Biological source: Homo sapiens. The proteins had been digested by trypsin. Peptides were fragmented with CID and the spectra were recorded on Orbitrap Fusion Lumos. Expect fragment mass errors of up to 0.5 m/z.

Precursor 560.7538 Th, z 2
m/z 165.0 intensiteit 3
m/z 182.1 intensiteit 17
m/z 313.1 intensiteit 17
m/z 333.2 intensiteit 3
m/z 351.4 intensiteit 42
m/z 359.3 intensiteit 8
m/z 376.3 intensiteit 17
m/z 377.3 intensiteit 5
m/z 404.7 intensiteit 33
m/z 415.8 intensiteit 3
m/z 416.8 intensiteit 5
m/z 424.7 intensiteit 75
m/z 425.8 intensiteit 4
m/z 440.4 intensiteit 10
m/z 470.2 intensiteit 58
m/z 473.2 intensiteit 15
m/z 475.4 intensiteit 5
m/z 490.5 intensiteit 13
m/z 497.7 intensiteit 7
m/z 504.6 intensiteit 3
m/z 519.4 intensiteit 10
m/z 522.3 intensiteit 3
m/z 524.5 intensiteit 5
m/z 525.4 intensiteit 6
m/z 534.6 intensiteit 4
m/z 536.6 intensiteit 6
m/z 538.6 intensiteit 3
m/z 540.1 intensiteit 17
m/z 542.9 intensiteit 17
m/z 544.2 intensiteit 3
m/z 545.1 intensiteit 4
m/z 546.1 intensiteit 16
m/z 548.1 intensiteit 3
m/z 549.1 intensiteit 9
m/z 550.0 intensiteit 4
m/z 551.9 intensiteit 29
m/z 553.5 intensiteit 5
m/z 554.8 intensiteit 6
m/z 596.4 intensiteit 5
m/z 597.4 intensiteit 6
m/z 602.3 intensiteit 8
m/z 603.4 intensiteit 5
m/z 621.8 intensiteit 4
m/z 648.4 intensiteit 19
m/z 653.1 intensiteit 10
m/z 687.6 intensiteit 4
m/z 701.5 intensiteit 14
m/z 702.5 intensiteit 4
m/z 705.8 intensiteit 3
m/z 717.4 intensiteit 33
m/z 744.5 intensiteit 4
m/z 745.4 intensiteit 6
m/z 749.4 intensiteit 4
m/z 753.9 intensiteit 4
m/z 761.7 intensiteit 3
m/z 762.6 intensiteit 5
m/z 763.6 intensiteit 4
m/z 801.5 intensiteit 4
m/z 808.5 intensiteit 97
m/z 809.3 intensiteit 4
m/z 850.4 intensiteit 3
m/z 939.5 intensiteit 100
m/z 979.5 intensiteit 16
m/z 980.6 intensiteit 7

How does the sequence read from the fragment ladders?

Precursor m/z 560.7538, charge 2+, neutral mass 1119.493 Da.

y ladder, starting at 19.018 for water plus a proton, read from the C-terminus:
y1 182.1: +163.1 = Y
y2 313.1: +131.0 = M
y3 473.2: +160.1 = C(+57.02)
y4 602.3: +129.1 = E
y5 749.4: +147.1 = F
MH+ minus the last y ion: 371.1 = tentatively A + A, after taking off the terminal +229.16

With a proton (1.007) as the starting point, the b ladder from the N-terminus reads:
b? 519.4: +518.4 = maybe C(+57.02) + E, after taking off the terminal +229.16; order not shown
b? 648.4: +129.0 = E
b? 808.5: +160.1 = C(+57.02)
b? 939.5: +131.0 = M
The gap from the last b ion to the whole peptide (MH+, less water) is 163.0, which corresponds to Y

The steps fix [371.1 Da]FEC[Carbamidomethyl]MY, where a mass stands for residues that they leave open.

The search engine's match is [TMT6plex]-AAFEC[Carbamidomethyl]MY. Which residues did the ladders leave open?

371.1: [TMT6plex]-AA, 371.237 by calculation
Peptide mass: 1119.493 Da (calculated).

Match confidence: very high
Fragment ions: y1 (182.1) | y2 (313.1) | y3 (473.2) | b3 (519.4) | prec-H2O++ (551.9) | y4 (602.3) | b4 (648.4) | y5 (749.4) | b5 (808.5) | b5 isotope (809.3) | b6 (939.5)